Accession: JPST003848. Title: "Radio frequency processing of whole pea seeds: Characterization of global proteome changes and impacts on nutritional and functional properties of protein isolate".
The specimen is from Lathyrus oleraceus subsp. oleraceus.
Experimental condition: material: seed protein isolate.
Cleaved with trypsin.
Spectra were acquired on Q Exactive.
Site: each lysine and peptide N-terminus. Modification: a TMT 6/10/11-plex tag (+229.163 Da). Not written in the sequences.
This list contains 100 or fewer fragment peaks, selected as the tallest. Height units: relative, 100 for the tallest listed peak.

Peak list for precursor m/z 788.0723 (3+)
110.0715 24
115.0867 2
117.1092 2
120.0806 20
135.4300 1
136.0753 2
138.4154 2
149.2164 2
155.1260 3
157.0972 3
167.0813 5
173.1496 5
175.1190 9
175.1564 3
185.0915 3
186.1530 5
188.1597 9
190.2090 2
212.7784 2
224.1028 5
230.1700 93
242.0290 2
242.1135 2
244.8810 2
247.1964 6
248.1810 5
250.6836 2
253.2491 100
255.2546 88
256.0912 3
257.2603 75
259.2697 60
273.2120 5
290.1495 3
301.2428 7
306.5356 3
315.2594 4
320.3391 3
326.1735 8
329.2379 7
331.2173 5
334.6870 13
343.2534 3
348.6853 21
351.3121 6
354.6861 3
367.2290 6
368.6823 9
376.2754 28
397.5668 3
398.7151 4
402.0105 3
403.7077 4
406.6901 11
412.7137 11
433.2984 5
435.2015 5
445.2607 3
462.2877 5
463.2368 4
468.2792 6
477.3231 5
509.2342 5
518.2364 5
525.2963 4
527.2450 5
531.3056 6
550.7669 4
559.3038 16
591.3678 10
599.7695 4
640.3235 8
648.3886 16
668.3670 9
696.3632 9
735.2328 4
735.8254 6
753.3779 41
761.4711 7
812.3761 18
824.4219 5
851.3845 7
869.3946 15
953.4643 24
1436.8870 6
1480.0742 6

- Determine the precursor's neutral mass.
  2361.195 Da, obtained as 3 × (m/z − 1.00728).

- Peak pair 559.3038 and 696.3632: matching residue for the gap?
  Gap of 137.0594 observed, consistent with residue mass 137.0589 for histidine (H).

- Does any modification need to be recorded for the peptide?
  No modifications to list.

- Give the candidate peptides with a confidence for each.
  1. TGGNHGAEFDGTDLIGNTK, 99%

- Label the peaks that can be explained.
  376.2754 y1, 477.3231 y2, 591.3678 y3, 648.3886 y4, 761.4711 y5, 331.2173 b1, 445.2607 b3, 559.3038 b4, 696.3632 b5, 348.6853 b5++, 753.3779 b6, 824.4219 b7, 412.7137 b7++, 953.4643 b8, 550.7669 b9++, 368.6823 b6-NH3++, 403.7077 b7-H2O++, 599.7695 b10-NH3++, 735.8254 b13-H2O++, 531.3056 a4, 668.3670 a5, 110.0715 Imm-H, 120.0806 Imm-F, 230.1700 tag ion

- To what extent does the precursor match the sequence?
  The calculated m/z is 788.0728, so the error is -0.7 ppm.

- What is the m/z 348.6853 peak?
  m/z 348.6853 represents b5++, namely the first 5 residues (TGGNH), charge 2+.